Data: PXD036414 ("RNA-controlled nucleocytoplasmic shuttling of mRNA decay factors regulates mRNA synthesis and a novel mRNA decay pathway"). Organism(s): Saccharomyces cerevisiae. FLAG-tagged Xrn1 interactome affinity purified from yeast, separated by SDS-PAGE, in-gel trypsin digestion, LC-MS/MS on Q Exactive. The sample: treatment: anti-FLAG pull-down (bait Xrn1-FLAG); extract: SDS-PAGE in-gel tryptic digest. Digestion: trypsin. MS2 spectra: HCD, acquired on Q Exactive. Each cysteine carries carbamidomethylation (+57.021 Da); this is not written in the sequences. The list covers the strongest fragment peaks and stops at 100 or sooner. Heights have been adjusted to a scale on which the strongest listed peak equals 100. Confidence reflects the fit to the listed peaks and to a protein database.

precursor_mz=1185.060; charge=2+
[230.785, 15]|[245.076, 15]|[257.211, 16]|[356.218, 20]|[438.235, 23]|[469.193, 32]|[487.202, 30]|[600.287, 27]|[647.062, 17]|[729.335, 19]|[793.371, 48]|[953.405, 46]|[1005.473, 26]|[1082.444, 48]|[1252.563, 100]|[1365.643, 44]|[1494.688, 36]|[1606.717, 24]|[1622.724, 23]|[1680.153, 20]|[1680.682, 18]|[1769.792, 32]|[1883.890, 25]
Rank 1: EDLELFQELGIECPEEFSGK [90%]
Elemental formula: C104H157N23O38S
Monoisotopic mass: 2368.0781 Da
Explained intensity: 77%
Bonds covered: 11 of 19
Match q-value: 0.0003
Measured neutral mass: 2368.105 Da
Order not shown by the fragments: E1-D2, L3-E4, G10-I11, P14-E16, F17-K20
Fragment ions: 1252.563 is y11+, 1082.444 is y9+, 793.371 is y7+, 953.405 is y8+, 1365.643 is y12+, 1494.688 is y13+, 469.193 is b4-H2O+, 1769.792 is y15+, 487.202 is b4+, 600.287 is b5+, 1622.724 is y14+, 438.235 is y4+, 356.218 is internal LEL, 729.335 is b6-H2O+, 245.076 is b2+